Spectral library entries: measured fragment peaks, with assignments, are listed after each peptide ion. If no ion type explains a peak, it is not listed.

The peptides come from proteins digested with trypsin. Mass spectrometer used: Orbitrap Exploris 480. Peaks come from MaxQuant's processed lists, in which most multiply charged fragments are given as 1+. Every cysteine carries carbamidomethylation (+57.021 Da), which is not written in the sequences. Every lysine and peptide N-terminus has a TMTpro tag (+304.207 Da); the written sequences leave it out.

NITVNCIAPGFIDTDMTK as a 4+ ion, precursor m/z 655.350
120.080 | 74 (Imm-F)
155.081 | 40 (int(PG))
189.086 | 6 (int(DT-CO))
217.081 | 11 (int(DT))
226.118 | 9 (int(APG))
275.080 | 13 (int(NC))
276.687 | 9 (y2²⁺)
302.149 | 37 (int(PGF))
305.213 | 14 (cleaved tag)
419.257 | 26 (b1)
451.319 | 87 (y1)
530.259 | 8 (int(PGFID))
532.340 | 42 (b2)
552.366 | 100 (y2)
615.376 | 57 (b3-H2O)
633.387 | 85 (b3)
683.408 | 17 (y3)
714.445 | 14 (b4-H2O)
732.455 | 44 (b4)
846.498 | 16 (b5)
1006.528 | 26 (b6)
1014.506 | 9 (y6)
How sure: secure

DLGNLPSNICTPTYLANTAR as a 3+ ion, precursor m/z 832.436
136.075 | 3 (Imm-Y)
157.097 | 1 (int(PS-CO))
167.081 | 6 (int(PS-H2O))
171.112 | 4 (int(LG))
172.071 | 2 (int(GN))
175.118 | 9 (y1)
181.097 | 2 (int(TP-H2O))
185.092 | 4 (int(PS))
199.107 | 4 (int(TP))
200.139 | 6 (int(NL-CO))
228.134 | 3 (int(NL))
246.155 | 3 (y2)
281.124 | 12 (int(PSN-H2O))
299.134 | 22 (int(PSN))
305.213 | 2 (cleaved tag)
344.160 | 4 (int(PTY-H2O))
347.202 | 2 (y3)
362.170 | 2 (int(PTY))
412.218 | 11 (int(NLPS))
420.240 | 11 (b1)
444.219 | 2 (y4-NH3)
461.245 | 5 (y4)
475.253 | 3 (int(PTYL))
503.768 | 2 (y9²⁺)
532.283 | 12 (y5)
533.325 | 10 (b2)
546.291 | 1 (int(PTYLA))
590.345 | 12 (b3)
645.365 | 13 (y6)
676.392 | 9 (a4)
704.387 | 100 (b4)
789.477 | 21 (a5)
799.462 | 1 (b5-H2O)
800.445 | 3 (b5-NH3)
808.429 | 11 (y7)
817.471 | 96 (b5)
909.474 | 10 (y8)
988.519 | 2 (y9-H2O)
989.504 | 3 (y9-NH3)
1001.552 | 4 (b7)
1006.528 | 86 (y9)
1098.580 | 1 (b8-NH3)
1107.576 | 24 (y10)
1115.596 | 12 (b8)
1228.681 | 12 (b9)
1249.594 | 5 (y11-H2O)
1267.605 | 53 (y11)
1380.691 | 6 (y12)
1494.741 | 2 (y13)
1581.769 | 3 (y14)
1678.812 | 5 (y15)
How sure: secure

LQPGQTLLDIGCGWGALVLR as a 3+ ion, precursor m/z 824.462
175.118 | 17 (y1)
283.140 | 10 (int(QPG))
387.269 | 10 (y3)
418.298 | 14 (b1)
500.354 | 6 (y4)
546.357 | 100 (b2)
628.414 | 15 (y6)
871.516 | 8 (y8)
911.526 | 8 (b6-H2O)
1031.540 | 19 (y9)
1088.565 | 57 (y10)
1201.650 | 10 (y11)
1270.731 | 10 (b9)
1429.758 | 10 (y13)
How sure: secure

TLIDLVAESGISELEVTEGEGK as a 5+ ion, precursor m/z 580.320
143.117 | 6 (int(VA-CO))
159.076 | 5 (int(EG-CO))
169.060 | 4 (int(EG-H2O))
171.112 | 2 (int(VA))
173.092 | 4 (int(AE-CO))
183.112 | 6 (int(IS-H2O))
185.164 | 2 (int(LV-CO))
187.071 | 8 (int(EG))
189.086 | 3 (int(ES-CO))
199.071 | 4 (int(ES-H2O))
201.086 | 7 (int(AE))
201.123 | 12 (int(IS))
203.102 | 6 (int(TE-CO))
213.086 | 1 (int(TE-H2O))
213.160 | 1 (int(LV))
215.138 | 3 (int(EL-CO))
217.081 | 9 (int(ES))
225.122 | 1 (int(EL-H2O))
226.163 | 11 (y1²⁺)
229.118 | 10 (int(ID))
231.097 | 6 (int(TE))
243.133 | 8 (int(EL))
258.144 | 2 (int(SGI))
270.108 | 3 (int(AES-H2O))
288.118 | 4 (int(AES))
305.214 | 11 (cleaved tag)
312.155 | 5 (int(ISE-H2O))
330.165 | 7 (int(ISE))
342.201 | 2 (int(LID))
378.266 | 2 (a1)
387.186 | 2 (int(VAES))
406.261 | 18 (b1)
451.319 | 14 (y1)
459.208 | 2 (int(SELE))
491.350 | 3 (a2)
501.334 | 3 (b2-H2O)
508.340 | 42 (y2)
519.344 | 42 (b2)
632.428 | 10 (b3)
637.383 | 4 (y3)
676.390 | 1 (y4-H2O)
694.403 | 15 (y4)
747.455 | 100 (b4)
805.437 | 1 (y5-H2O)
823.444 | 3 (y5)
832.544 | 2 (a5)
860.538 | 41 (b5)
924.492 | 4 (y6)
959.606 | 9 (b6)
1030.642 | 2 (b7)
How sure: probable